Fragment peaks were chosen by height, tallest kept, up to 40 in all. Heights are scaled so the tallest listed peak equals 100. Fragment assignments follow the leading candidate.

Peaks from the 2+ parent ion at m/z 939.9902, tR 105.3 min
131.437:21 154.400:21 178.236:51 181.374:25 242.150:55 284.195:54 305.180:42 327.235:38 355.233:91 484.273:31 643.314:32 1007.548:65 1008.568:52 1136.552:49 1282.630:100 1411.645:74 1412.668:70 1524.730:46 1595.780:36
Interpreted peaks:
  305.180 y3 +ASK
  1282.630 y12
  1411.645 y13 +E
  1524.730 y14 +L
  1595.780 y15 +A
  284.195 b3 +LGL
  355.233 b4 +A
  327.235 a4
  242.150 int. GLA
Rank 1: LGLALEFDDSTGELLASK [0.90]
Modified residues: none
Precursor error: +1.9 ppm
Backbone bonds with an ion: 5 of 17
Precursor neutral mass: 1877.966 Da
Stretches of unproven order: L1-L3, F7-L15, A16-K18

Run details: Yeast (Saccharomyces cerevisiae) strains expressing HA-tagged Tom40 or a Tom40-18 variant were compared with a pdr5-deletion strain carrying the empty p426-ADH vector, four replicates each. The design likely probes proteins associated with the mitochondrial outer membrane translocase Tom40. The protein sample was treated with trypsin for digestion. Fragmentation technique: HCD.